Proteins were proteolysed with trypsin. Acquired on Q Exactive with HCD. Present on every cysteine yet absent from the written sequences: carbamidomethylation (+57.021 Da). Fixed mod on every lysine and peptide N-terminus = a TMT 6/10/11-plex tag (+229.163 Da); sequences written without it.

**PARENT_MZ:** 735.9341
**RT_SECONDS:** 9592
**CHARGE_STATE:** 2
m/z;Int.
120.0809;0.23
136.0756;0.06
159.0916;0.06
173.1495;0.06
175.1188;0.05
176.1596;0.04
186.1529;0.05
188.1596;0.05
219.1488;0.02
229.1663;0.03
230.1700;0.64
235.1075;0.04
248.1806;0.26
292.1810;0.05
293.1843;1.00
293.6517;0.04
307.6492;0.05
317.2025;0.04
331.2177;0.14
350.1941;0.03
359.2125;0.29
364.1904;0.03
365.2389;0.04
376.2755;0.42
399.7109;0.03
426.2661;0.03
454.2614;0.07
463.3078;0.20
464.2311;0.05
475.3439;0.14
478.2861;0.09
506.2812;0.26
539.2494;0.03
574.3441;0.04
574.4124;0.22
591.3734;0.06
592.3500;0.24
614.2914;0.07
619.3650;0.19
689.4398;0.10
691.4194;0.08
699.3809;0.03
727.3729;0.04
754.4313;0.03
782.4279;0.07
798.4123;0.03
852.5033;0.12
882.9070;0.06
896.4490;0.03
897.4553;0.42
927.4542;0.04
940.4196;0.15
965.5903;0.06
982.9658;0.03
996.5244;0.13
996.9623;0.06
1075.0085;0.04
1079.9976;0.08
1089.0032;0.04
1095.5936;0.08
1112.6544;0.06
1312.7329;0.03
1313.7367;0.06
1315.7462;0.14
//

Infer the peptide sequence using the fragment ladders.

For the precursor at m/z 735.9341 in charge state 2+, the neutral mass is 1469.854 Da.

y fragments, read from the C-terminus, starting with one water and one proton (19.018):
y1 376.2755: +357.2577 = K(+229.16)
y2 475.3439: +99.0684 = V
y3 574.4124: +99.0685 = V
y4 689.4398: +115.0274 = D
y5 852.5033: +163.0635 = Y
y6 965.5903: +113.0870 = L/I
y7 1112.6544: +147.0641 = F
Going from the last y ion to the whole peptide (MH+): 358.21 = E with the terminal +229.16

b-ion series, N-terminus onward, starting at 1.007 (a proton):
b1 359.2125: +358.2052 = E with the terminal +229.16
b2 506.2812: +147.0687 = F
b3 619.3650: +113.0838 = L/I
b4 782.4279: +163.0629 = Y
b5 897.4553: +115.0274 = D
b6 996.5244: +99.0691 = V
b7 1095.5936: +99.0692 = V
Taking water and the last b ion from MH+ leaves 357.26 = K(+229.16)

For the matched peptide, EFLYDVVK, the calculated mass is 1469.854 Da. Caveat: nothing in these steps tells L from I.

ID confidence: 99%
Ions assigned: 120.0809 (imm F), 136.0756 (imm Y), 230.1700 (intact tag), 331.2177 (a1), 359.2125 (b1), 376.2755 (y1), 475.3439 (y2), 478.2861 (a2), 506.2812 (b2), 539.2494 (int(FLYD)), 574.4124 (y3), 591.3734 (a3), 619.3650 (b3), 689.4398 (y4), 754.4313 (a4), 782.4279 (b4), 852.5033 (y5), 897.4553 (b5), 965.5903 (y6), 996.5244 (b6), 1095.5936 (b7), 1112.6544 (y7)